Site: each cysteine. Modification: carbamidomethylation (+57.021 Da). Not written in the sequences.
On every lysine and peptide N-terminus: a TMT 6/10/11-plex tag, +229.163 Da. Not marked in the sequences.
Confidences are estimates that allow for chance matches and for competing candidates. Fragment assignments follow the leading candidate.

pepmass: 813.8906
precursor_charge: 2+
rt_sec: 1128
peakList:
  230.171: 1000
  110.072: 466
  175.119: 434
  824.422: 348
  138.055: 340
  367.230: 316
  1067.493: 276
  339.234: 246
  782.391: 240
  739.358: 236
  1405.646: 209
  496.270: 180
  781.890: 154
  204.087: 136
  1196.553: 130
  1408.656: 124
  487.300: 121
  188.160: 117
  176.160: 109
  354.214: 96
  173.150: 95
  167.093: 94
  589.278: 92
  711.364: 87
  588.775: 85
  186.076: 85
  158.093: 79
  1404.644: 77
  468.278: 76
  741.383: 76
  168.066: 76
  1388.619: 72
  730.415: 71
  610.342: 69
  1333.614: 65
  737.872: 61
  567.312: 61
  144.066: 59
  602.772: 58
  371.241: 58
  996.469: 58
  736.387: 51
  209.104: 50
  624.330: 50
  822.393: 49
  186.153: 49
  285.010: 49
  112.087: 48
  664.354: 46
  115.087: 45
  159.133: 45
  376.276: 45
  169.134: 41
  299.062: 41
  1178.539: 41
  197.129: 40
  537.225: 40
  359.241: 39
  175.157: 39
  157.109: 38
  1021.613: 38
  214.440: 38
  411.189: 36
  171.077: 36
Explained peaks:
175.119  y1+
359.241  y3+
610.342  y6+
741.383  y7+
367.230  b1+
496.270  b2+
567.312  b3+
624.330  b4+
739.358  b5+
157.109  y1-H2O+
158.093  y1-NH3+
824.422  y8-CH4SO+
996.469  y10-CH4SO+
1196.553  y12-CH4SO+
822.393  b6-CH4SO+
339.234  a1+
468.278  a2+
711.364  a5+
781.890  precursor-CH4SO++
110.072  immonium H
112.087  immonium R-NH3
230.171  whole tag
782.391  precursor-CH4SO++ isotope
Proposed sequence: HEAGDM[Oxidation]MGGHAIR, probability 95%
Mods: oxidation on M6
Calculated mass: 1625.7605 Da
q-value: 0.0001
Organism: Mus musculus

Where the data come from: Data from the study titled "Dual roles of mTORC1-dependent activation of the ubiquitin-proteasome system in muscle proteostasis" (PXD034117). Sample origin: Mus musculus. The sample: material: skeletal muscle. Peptides were generated by digestion with trypsin. Instrument = Q Exactive HF.